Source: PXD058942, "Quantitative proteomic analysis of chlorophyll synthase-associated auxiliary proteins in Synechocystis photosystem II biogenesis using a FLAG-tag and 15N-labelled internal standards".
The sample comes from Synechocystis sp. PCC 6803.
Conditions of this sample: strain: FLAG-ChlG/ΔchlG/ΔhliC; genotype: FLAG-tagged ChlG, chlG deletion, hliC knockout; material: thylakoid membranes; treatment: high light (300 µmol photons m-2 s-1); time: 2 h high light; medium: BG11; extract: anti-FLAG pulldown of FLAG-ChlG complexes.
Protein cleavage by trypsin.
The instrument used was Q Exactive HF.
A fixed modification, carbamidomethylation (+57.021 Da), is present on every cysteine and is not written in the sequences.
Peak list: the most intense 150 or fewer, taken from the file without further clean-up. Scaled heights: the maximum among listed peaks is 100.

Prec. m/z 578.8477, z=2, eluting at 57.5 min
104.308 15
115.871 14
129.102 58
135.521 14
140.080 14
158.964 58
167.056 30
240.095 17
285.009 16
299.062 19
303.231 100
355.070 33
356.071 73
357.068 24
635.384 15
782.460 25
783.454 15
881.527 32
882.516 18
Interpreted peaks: y(7)+ at 881.527, y(6)+ at 782.460, y(5)+ at 635.384
Rank 1: KFVFFSILR, 0.90
Calculated mass: 1155.6805 Da; Bond coverage: 3 of 8; Order not shown by the fragments: K1-F2, F5-R9